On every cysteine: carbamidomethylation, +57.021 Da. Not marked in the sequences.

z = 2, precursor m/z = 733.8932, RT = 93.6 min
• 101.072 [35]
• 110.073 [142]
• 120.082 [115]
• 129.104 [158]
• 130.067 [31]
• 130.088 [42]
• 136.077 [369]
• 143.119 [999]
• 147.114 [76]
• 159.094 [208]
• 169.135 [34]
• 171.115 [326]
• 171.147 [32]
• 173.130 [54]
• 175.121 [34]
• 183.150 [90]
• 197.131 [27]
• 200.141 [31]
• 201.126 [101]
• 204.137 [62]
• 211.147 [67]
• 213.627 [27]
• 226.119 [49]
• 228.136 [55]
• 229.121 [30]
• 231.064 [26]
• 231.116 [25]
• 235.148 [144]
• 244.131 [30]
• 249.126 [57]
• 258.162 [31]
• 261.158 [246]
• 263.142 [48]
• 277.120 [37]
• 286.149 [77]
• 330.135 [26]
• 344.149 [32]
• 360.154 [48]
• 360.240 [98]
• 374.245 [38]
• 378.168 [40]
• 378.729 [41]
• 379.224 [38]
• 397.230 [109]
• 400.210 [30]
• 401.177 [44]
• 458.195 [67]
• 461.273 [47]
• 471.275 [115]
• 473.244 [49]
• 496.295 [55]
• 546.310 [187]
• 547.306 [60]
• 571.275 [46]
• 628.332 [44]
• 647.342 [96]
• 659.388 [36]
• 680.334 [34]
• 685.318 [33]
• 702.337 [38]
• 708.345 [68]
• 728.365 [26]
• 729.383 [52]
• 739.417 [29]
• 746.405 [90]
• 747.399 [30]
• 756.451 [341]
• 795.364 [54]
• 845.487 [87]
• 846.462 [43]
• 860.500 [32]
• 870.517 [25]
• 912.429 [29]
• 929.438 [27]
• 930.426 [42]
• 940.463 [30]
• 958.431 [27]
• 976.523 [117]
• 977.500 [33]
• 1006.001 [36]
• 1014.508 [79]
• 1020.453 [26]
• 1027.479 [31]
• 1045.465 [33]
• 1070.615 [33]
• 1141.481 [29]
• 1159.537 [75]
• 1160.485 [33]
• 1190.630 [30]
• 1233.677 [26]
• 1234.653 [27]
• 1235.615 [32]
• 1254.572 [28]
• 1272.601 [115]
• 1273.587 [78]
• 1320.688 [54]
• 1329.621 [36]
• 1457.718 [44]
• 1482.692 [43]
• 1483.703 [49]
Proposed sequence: EFTLMVVGESGLGK
Match confidence: 0.95
Other possibilities: none found
Mods: none
Molecular formula: C65H107N15O21S
Precursor error: +15.8 ppm
Cleavages seen: 10 of 13
Specificity: one end was not made by the enzyme
Identified fragments: 147.114 is y1, 204.137 is y2, 374.245 is y4, 461.273 is y5, 647.342 is y7, 746.405 is y8, 845.487 is y9, 976.523 is y10, 1190.630 is y12, 277.120 is b2, 378.168 is b3, 129.104 is y1-H2O, 130.088 is y1-NH3, 729.383 is y8-NH3, 1320.688 is y13-NH3, 360.154 is b3-H2O, 473.244 is b4-H2O, 249.126 is a2, 120.082 is F immonium

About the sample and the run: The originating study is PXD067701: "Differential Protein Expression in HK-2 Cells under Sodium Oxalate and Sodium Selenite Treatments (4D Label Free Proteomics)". The sample was prepared from Homo sapiens. Sample conditions: strain: HK-2; material: cells. Enzyme used for proteolysis: trypsin. Mass spectrometer Q Exactive, fragmentation HCD.